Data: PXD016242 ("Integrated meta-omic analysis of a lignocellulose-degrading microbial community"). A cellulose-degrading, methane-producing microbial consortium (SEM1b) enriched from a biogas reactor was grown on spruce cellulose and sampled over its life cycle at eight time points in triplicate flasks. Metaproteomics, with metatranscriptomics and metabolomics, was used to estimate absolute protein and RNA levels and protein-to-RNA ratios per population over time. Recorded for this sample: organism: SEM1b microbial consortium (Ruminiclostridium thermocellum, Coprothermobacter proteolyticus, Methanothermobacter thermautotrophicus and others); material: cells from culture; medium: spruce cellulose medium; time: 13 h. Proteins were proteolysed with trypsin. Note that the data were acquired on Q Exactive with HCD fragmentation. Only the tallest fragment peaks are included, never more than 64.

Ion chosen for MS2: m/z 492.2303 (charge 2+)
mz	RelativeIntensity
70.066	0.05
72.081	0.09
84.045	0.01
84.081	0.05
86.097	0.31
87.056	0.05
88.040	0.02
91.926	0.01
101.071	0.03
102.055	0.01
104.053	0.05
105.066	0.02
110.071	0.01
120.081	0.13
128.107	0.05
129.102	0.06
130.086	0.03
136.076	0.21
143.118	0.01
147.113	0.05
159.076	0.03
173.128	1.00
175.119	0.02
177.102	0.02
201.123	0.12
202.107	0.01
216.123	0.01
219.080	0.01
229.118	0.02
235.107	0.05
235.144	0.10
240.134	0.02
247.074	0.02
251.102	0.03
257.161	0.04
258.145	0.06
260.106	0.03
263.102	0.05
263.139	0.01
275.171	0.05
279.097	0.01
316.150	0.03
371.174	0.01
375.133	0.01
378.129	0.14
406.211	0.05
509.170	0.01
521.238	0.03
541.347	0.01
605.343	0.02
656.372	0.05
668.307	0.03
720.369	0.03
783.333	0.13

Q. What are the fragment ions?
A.
84.045 → Q-NH3 immonium
84.081 → K-NH3 immonium
86.097 → L/I immonium
88.040 → D immonium
101.071 → Q immonium
104.053 → M immonium
120.081 → F immonium
129.102 → y1-H2O
130.086 → y1-NH3
147.113 → y1
173.128 → a2
201.123 → b2
219.080 → internal DM-CO
229.118 → internal ID
235.107 → internal DF-CO
247.074 → internal DM
257.161 → y2-H2O
258.145 → y2-NH3
260.106 → internal MQ
263.102 → internal DF
275.171 → y2
316.150 → b3
375.133 → internal DMQ
378.129 → internal DFD
406.211 → y3
509.170 → internal DFDM
521.238 → y4
668.307 → y5
783.333 → y6

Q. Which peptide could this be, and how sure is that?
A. SIDFDMQK
Probability correct: 0.99
Close rivals: none close

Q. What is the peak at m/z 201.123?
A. m/z 201.123 = b2; the first 2 residues (SI), charge 1+.

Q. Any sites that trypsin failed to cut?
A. No missed cleavages.